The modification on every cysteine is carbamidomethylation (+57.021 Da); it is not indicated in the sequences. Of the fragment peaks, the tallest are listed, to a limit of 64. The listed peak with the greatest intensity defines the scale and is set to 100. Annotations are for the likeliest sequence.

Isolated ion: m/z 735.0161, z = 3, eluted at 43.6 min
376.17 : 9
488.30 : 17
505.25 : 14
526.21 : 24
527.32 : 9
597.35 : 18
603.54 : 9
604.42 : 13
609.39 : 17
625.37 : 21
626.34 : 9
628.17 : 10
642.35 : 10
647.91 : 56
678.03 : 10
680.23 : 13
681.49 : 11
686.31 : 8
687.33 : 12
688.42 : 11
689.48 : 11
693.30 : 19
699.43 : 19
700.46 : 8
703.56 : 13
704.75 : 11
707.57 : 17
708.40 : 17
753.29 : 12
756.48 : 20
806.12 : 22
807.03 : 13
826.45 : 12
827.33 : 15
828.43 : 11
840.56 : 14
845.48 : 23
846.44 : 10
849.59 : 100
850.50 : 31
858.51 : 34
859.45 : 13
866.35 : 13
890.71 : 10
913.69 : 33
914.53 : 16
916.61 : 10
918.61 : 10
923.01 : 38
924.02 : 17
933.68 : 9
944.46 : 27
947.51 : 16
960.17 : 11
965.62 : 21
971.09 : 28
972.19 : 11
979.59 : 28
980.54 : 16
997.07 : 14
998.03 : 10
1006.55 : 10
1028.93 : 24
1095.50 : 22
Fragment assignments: 488.30 is y4, 699.43 is y11++, 756.48 is y12++, 849.59 is y14++, 913.69 is y15++, 647.91 is y16+++, 858.51 is b14++, 923.01 is b15++, 979.59 is b16++, 1028.93 is b17++ or y17++
Top hit: M[+15.9949]DDKSVNFAQERYDEIVK (very strong, 99%)
Elemental formula: C94H147N25O34S | Monoisotopic mass: 2202.0263 Da | Mass error: +0.1 ppm | Explained intensity: 32% | Cleavages seen: 8 of 17 | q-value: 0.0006

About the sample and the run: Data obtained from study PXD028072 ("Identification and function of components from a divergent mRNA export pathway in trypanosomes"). Organism of origin: Trypanosoma cruzi Dm28c. Sample details: strain: Dm28c; treatment: pull-down bait TcSub2. Proteolytic enzyme: trypsin. Acquisition was done on LTQ Orbitrap XL ETD. Fragments were measured at unit resolution, so match them within 0.5 m/z.